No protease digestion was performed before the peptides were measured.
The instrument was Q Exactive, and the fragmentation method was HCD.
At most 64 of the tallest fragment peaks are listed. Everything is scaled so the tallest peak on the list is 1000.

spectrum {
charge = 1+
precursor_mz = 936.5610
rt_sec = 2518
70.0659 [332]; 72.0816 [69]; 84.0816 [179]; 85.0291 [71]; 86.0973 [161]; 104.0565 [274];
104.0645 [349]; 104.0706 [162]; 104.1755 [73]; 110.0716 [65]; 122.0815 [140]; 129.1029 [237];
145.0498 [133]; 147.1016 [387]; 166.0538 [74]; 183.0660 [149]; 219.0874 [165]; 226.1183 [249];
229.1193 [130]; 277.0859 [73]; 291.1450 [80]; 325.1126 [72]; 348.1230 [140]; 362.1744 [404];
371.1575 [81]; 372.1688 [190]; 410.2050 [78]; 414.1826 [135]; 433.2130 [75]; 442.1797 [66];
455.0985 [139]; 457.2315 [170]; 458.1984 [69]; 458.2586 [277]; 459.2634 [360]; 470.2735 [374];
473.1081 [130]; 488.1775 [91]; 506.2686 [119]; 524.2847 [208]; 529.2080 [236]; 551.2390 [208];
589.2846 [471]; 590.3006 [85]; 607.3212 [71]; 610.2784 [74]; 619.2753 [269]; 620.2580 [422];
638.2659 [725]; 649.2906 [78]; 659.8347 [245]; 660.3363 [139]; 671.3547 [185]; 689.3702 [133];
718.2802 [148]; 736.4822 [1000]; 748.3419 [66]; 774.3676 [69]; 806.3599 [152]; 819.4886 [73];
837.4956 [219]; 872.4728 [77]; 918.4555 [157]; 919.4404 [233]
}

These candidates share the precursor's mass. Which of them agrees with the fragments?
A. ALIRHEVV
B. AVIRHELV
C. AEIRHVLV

AEIRHVLV, labeled C. Looking at matched b and y ions, we get 1 for A, 1 for B and 4 for C.

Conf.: confident
Ions assigned: 72.0816: immonium V, 86.0973: immonium L/I, 110.0716: immonium H, 470.2735: b4, 590.3006: b5-NH3, 607.3212: b5, 689.3702: b6-NH3, 736.4822: y6, 819.4886: b7